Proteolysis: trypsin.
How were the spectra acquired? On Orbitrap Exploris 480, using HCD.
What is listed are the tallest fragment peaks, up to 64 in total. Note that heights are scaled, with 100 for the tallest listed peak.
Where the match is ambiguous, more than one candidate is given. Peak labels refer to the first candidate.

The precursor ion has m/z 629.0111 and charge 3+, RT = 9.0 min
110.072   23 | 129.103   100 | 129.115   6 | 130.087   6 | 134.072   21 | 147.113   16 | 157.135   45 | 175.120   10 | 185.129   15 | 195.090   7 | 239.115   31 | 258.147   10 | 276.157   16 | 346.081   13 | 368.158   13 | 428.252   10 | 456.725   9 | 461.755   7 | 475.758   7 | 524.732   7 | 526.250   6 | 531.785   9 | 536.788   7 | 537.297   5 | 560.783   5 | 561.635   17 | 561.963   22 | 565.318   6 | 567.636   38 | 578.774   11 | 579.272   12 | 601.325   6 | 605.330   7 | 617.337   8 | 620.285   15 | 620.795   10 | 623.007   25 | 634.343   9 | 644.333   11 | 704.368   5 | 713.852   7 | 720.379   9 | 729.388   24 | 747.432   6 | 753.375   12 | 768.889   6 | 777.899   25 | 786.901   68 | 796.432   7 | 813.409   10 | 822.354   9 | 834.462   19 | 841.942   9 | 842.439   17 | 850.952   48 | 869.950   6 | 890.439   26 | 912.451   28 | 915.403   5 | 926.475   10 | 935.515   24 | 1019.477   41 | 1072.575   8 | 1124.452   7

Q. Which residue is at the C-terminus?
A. K, that is, lysine.

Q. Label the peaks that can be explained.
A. 147.113 is y1 +K | 276.157 is y2 +E | 634.343 is y5 +TKE | 747.432 is y6 +I | 834.462 is y7 +S | 935.515 is y8 +T | 1072.575 is y9 +H | 536.788 is y9^2 | 644.333 is y11^2 +SQ | 729.388 is y13^2 +GL | 786.901 is y14^2 +D | 850.952 is y15^2 +K | 567.636 is y15^3 | 605.330 is y16^3 +L | 185.129 is b2 +AL | 428.252 is b4 +KD | 475.758 is b9^2 | 869.950 is b16^2 | 129.103 is y1-18 | 130.087 is y1-17 | 258.147 is y2-18 | 720.379 is y13-18^2 | 777.899 is y14-18^2 | 841.942 is y15-18^2 | 842.439 is y15-17^2 | 796.432 is b8-17 | 617.337 is b12-18^2 | 157.135 is a2 | 623.007 is p-18^3 | 110.072 is immonium H

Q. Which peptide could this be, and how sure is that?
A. ALKDGLSQHTSITKEEK
Probability: 99%
Further peaks fit a co-eluting peptide: THEHNLGMYR, charge 2, m/z 629.30; its peaks: 175.120 is y1 | 239.115 is b2 | 368.158 is b3 | 526.250 is y4 | 753.375 is y6 | 890.439 is y7 | 1019.477 is y8